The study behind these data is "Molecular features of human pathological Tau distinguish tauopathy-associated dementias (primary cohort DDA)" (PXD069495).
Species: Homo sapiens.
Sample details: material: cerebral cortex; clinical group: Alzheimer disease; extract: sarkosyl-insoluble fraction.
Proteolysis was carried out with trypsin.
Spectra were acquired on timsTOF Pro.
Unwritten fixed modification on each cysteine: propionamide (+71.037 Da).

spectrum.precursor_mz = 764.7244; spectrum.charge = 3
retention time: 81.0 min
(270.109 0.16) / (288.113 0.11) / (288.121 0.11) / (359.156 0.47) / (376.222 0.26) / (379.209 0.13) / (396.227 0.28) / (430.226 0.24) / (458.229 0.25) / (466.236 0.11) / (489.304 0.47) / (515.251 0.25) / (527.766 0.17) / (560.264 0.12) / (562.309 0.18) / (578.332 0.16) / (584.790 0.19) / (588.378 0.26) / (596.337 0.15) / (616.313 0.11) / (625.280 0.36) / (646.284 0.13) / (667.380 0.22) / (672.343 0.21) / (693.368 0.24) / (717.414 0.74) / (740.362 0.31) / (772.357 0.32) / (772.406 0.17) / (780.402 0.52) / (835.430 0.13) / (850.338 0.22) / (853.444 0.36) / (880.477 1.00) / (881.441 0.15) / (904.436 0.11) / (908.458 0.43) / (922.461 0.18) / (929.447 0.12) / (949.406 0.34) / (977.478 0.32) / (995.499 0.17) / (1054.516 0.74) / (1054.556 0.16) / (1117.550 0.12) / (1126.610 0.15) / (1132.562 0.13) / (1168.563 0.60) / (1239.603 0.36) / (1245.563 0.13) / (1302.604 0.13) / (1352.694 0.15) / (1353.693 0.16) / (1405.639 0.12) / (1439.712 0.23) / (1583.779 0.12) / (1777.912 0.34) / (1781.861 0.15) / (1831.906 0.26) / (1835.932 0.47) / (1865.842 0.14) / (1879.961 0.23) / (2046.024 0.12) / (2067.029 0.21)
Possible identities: {"ATDAVGPQLSLANCYEVLSAAK": 0.99}
Chemical formula: C99H162N26O34S; Precursor mass error: +2.0 ppm; Matched intensity: 51%; Order not shown by the fragments: A1-D3, P7-Q8, S19-K22
Ions assigned:
270.109: b_3-H2O
288.121: b_3
359.156: b_4
376.222: y_4
396.227: int(GPQL)
458.229: b_5
489.304: y_5
515.251: b_6
527.766: y_9++
584.790: y_10++
588.378: y_6
717.414: y_7
740.362: b_8
835.430: b_9-H2O
853.444: b_9
880.477: y_8
922.461: b_10-H2O
1054.516: y_9
1168.563: y_10
1239.603: y_11
1352.694: y_12
1353.693: y_12 13C
1439.712: y_13
1777.912: y_16
Probable second peptide in the scan: LSFTSVGSITSGYSQSSQVFGR (3+), giving y_3 379.209, y_6 693.368, y_7 780.402, y_8 908.458, y_9 995.499, y_12 1302.604